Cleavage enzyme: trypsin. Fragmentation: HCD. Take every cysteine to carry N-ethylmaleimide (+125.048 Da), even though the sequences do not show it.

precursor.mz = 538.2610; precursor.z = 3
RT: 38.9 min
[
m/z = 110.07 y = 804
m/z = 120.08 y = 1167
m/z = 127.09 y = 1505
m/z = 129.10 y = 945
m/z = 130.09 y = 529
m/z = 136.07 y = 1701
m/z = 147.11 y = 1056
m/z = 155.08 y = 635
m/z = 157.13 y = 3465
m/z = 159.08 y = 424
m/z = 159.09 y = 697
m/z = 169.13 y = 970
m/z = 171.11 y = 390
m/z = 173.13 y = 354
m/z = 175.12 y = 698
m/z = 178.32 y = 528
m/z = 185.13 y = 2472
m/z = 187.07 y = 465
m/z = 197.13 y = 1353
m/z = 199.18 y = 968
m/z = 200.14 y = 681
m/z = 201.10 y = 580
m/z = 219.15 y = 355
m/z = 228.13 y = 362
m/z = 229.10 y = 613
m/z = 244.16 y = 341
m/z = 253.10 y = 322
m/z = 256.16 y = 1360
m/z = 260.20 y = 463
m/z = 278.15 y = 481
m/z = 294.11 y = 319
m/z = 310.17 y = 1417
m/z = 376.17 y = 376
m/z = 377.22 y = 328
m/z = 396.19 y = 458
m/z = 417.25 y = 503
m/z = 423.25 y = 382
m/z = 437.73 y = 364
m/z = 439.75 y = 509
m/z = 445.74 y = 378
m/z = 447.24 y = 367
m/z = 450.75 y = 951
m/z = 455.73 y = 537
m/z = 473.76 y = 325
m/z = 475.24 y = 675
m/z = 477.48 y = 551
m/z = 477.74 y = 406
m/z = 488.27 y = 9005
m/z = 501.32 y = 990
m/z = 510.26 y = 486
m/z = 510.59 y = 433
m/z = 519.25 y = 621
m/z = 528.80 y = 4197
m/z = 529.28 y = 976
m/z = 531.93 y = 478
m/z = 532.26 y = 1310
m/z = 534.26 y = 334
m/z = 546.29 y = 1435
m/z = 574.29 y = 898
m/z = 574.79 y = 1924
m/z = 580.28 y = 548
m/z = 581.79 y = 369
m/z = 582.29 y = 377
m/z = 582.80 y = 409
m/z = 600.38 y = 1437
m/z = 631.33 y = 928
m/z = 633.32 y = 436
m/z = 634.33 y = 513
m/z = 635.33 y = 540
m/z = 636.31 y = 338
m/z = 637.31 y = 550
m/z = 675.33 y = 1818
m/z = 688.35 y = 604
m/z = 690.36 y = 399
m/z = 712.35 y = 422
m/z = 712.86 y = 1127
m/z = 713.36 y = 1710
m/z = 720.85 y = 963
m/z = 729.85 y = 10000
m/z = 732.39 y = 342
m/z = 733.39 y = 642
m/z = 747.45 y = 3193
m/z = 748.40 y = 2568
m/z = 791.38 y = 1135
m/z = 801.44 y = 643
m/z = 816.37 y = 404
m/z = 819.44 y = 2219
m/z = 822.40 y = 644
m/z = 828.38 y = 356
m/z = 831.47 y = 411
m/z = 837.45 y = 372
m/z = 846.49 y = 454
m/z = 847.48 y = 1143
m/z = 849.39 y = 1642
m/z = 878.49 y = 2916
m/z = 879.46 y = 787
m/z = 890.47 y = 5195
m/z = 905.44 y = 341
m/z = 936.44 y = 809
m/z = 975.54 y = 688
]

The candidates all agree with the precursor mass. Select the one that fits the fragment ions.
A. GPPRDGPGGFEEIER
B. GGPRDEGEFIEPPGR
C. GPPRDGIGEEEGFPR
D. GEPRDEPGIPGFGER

A, namely GPPRDGPGGFEEIER. b and y ions matched in the spectrum: 12 for A, 1 for B, 4 for C and 2 for D.

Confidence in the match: high, 99%
Assigned peaks:
y1	175.12
y3	417.25
y4	546.29
y5	675.33
y6	822.40
y8	936.44
y13 2+	729.85
y14 3+	519.25
b2	155.08
b6	580.28
b9	791.38
b9 2+	396.19
b11 2+	534.26
y13-H2O 2+	720.85
a2	127.09
prec-H2O 3+	532.26
Imm-F	120.08
Probable second peptide in the scan: VPMFVTRPK (2+, m/z 537.81): y1 147.11, b2 197.13, y2 244.16, b4 475.24, y4 501.32, y5 600.38, y6 747.45, y7 878.49, y8 975.54